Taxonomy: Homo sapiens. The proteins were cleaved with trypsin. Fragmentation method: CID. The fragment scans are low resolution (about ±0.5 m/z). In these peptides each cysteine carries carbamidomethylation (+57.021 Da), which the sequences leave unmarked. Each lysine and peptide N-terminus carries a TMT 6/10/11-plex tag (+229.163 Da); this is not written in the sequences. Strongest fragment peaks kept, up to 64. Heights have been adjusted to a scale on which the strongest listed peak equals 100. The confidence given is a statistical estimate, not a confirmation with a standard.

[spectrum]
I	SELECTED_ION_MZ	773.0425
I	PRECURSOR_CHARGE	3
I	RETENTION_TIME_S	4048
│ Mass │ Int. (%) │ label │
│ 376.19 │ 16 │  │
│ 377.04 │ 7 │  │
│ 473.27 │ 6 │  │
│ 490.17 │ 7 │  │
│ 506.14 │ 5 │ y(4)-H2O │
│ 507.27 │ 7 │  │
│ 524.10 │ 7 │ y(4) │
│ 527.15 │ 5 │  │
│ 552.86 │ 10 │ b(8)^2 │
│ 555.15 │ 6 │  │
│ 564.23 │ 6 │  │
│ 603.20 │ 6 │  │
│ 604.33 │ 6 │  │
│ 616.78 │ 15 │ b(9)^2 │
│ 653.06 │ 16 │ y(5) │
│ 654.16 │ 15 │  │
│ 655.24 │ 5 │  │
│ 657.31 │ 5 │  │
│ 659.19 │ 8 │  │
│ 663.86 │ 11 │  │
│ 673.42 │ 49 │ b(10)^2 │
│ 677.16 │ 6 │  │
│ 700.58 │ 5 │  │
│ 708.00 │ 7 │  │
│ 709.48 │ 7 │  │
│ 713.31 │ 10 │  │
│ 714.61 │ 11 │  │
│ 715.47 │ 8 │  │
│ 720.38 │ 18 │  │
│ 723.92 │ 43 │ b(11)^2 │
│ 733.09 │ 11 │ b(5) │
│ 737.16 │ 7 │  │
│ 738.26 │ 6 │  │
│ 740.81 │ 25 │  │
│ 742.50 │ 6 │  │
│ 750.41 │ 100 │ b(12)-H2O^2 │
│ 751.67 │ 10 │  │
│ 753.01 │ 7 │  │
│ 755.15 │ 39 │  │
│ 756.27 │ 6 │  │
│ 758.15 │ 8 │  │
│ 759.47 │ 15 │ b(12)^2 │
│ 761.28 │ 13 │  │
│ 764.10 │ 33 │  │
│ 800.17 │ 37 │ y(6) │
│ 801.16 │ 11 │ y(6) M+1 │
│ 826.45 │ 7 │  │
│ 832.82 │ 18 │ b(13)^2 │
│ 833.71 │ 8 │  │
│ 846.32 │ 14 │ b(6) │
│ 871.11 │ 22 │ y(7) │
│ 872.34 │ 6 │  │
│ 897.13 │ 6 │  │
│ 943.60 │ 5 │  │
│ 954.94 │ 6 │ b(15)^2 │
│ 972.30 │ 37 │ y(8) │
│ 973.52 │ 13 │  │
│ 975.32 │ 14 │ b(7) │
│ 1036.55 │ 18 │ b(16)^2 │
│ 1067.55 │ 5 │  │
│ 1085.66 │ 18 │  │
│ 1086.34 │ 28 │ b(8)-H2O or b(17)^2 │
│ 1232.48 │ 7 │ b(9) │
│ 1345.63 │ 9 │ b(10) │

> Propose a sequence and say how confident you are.
1. VGTDMLEEQITAFEDYVQ	99%